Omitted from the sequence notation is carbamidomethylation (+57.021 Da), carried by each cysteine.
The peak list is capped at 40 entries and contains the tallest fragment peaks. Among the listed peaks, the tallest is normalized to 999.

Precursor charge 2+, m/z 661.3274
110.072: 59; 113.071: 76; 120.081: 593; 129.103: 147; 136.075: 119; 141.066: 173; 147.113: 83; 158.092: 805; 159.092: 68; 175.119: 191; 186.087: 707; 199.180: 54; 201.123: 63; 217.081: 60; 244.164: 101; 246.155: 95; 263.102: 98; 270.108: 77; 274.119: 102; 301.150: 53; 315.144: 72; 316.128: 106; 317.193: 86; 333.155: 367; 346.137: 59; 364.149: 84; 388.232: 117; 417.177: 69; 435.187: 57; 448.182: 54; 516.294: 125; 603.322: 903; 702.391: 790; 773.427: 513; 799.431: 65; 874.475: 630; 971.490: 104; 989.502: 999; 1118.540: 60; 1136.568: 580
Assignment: NAFDTAVSQAAAR
Confidence: confident
Precursor error: -1.5 ppm
Explained intensity: 86%
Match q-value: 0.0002
Source protein: Uncharacterized protein (BJF96_g5320, A0A444RW56)
Residues: 331-343
Neutral mass: 1320.640 Da
Stretches of unproven order: N1-A2
Explained peaks: y10 = 989.502, y6 = 603.322, a2 = 158.092, y7 = 702.391, b2 = 186.087, y9 = 874.475, F immonium = 120.081, y11 = 1136.568, y8 = 773.427, b3 = 333.155, y1 = 175.119, y5 = 516.294, y4 = 388.232, b3-NH3 = 316.128, y10-H2O = 971.490, FD internal = 263.102, y2 = 246.155, y3 = 317.193, FDT internal = 364.149, b3-H2O = 315.144, DT internal = 217.081, FDT-H2O internal = 346.137, AFDT internal = 435.187, b4 = 448.182

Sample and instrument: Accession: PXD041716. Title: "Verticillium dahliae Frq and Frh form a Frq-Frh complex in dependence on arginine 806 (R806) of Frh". The biological source of the sample is Verticillium dahliae JR2. Sample conditions: strain: JR2; material: mycelium; medium: simulated xylem medium; time: 2 days; extract: GFP pull-down eluate. Enzymatic digestion was performed using trypsin. Instrument | Q Exactive HF. Where isotope peaks gave a fragment's charge, it was converted to its singly charged m/z.